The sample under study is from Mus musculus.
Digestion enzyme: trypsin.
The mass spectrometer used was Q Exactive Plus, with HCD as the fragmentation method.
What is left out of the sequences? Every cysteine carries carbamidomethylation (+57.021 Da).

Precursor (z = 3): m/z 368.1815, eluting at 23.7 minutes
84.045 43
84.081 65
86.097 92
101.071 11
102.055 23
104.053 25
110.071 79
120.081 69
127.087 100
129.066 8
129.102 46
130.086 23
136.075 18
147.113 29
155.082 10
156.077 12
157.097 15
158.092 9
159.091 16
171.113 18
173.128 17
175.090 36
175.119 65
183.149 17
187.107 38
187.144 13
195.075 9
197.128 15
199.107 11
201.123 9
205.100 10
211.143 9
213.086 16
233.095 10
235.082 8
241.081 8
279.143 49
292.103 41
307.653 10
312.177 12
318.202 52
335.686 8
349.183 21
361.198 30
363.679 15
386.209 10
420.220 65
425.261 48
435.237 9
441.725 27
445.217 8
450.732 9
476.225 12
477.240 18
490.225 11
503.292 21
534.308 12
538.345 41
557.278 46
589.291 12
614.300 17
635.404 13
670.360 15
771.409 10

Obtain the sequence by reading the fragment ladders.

Neutral precursor mass: 1101.523 Da, from m/z 368.1815 at charge 3+.

The y ladder begins at 19.018 (water plus a proton) and is read from the C-terminus:
y1 175.119: +156.101 = R
y3 349.183: +174.064 = maybe S + S
y4 420.220: +71.037 = A
y5 557.278: +137.058 = H
y6 670.360: +113.082 = L/I
y7 771.409: +101.049 = T
The whole peptide (MH+) lies 331.12 above the last y ion, matching residues not identified by this step

Partial sequence: [gap 331.12]TLHA[gap 174.064]R. Each L may be isoleucine.

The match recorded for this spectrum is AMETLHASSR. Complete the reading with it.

331.12 = AME (calculated 331.120)
174.064 = SS (calculated 174.064)
Whole peptide: calculated 1101.524 Da, measured 1101.523.

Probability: 99%
Matched peaks: 84.045 (immonium E-H2O); 86.097 (immonium L/I); 102.055 (immonium E); 104.053 (immonium M); 110.071 (immonium H); 158.092 (y1-NH3); 175.090 (a2); 175.119 (y1); 279.143 (y5 2+); 335.686 (y6 2+); 349.183 (y3); 386.209 (y7 2+); 420.220 (y4); 441.725 (y8-H2O 2+); 450.732 (y8 2+); 557.278 (y5); 670.360 (y6); 771.409 (y7)